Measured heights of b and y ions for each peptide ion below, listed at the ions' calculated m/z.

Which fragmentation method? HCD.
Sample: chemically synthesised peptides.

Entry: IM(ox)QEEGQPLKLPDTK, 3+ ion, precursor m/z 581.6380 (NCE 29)
147.113/12 [y1]
248.160/100 [y2]
261.127/26 [b2]
363.187/3 [y3]
389.185/7 [b3]
456.282/22 [y8^2]
460.240/40 [y4]
518.228/7 [b4]
548.822/8 [y10^2]
573.324/22 [y5]
585.795/5 [b10^2]
613.343/12 [y11^2]
642.337/3 [b11^2]
647.271/5 [b5]
677.864/21 [y12^2]
701.419/18 [y6]
704.292/3 [b6]
741.894/49 [y13^2]
748.377/4 [b13^2]
814.503/6 [y7]
815.411/29 [y14^2]
832.351/9 [b7]
911.556/47 [y8]
1042.487/4 [b9]
1096.636/5 [y10]
1170.582/4 [b10]
1225.679/3 [y11]
1283.666/1 [b11]

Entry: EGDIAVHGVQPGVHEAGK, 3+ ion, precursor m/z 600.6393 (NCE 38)
147.113/12 [y1]
187.071/3 [b2]
204.134/16 [y2]
271.140/10 [y5^2]
275.171/33 [y3]
302.098/16 [b3]
349.185/2 [y7^2]
397.711/21 [y8^2]
404.214/26 [y4]
415.182/1 [b4]
486.219/4 [b5]
541.273/49 [y5]
608.315/26 [y12^2]
640.341/12 [y6]
657.849/1 [y13^2]
693.368/4 [y14^2]
697.363/24 [y7]
722.347/2 [b7]
763.373/1 [b15^2]
779.368/6 [b8]
794.416/100 [y8]
878.437/9 [b9]
922.474/3 [y9]
1006.495/3 [b10]
1021.543/4 [y10]
1078.564/20 [y11]
1215.623/6 [y12]

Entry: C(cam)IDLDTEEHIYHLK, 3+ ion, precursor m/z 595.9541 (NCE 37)
147.113/100 [y1]
260.197/78 [y2]
274.122/36 [b2]
389.149/50 [b3]
397.256/64 [y3]
405.735/16 [y6^2]
470.256/8 [y7^2]
534.777/10 [y8^2]
560.319/90 [y4]
585.301/36 [y9^2]
642.815/38 [y10^2]
673.403/40 [y5]
699.357/22 [y11^2]
756.870/36 [y12^2]
810.462/56 [y6]
939.505/36 [y7]
1068.547/22 [y8]
1169.595/18 [y9]
1284.622/22 [y10]

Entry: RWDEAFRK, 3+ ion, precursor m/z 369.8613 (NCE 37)
147.113/7 [y1]
261.163/11 [y4^2]
325.685/6 [y5^2]
343.188/19 [b2]
450.282/12 [y3]
458.215/100 [b3]
521.319/35 [y4]
587.257/17 [b4]
650.362/9 [y5]
658.294/9 [b5]

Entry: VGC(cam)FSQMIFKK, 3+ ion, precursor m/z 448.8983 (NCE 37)
147.113/58 [y1]
157.097/25 [b2]
268.184/1 [y4^2]
275.208/77 [y2]
317.128/32 [b3]
422.276/100 [y3]
441.249/4 [y7^2]
464.196/5 [b4]
514.784/4 [y8^2]
535.360/39 [y4]
551.228/3 [b5]
594.799/2 [y9^2]
623.310/3 [y10^2]
666.401/35 [y5]
679.287/1 [b6]
794.459/10 [y6]
881.491/44 [y7]
1028.560/23 [y8]

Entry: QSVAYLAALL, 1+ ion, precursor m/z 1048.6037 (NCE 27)
216.098/4 [b2]
315.166/11 [b3]
386.203/19 [b4]
500.344/8 [y5]
549.267/24 [b5]
662.351/33 [b6]
663.408/9 [y6]
733.388/52 [b7]
734.445/4 [y7]
804.425/100 [b8]
917.509/64 [b9]

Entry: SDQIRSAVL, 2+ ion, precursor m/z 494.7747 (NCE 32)
132.102/44 [y1]
203.066/17 [b2]
231.170/12 [y2]
300.659/2 [b5^2]
331.125/9 [b3]
344.175/4 [b6^2]
379.693/5 [b7^2]
444.209/1 [b4]
545.341/22 [y5]
600.310/12 [b5]
658.425/27 [y6]
687.342/13 [b6]
758.379/100 [b7]
786.483/27 [y7]
857.448/59 [b8]
901.510/3 [y8]

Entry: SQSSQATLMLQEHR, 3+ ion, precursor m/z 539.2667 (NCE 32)
156.593/2 [y2^2]
175.119/29 [y1]
216.098/100 [b2]
303.130/25 [b3]
312.178/38 [y2]
341.685/9 [y5^2]
390.162/2 [b4]
407.205/10 [y6^2]
441.220/29 [y3]
463.747/9 [y7^2]
514.271/11 [y8^2]
549.790/21 [y9^2]
569.279/65 [y4]
589.258/2 [b6]
613.819/8 [y10^2]
657.335/14 [y11^2]
682.363/77 [y5]
690.305/2 [b7]
700.851/34 [y12^2]
803.389/2 [b8]
813.404/84 [y6]
926.488/42 [y7]
1027.535/43 [y8]
1098.572/28 [y9]
1226.631/2 [y10]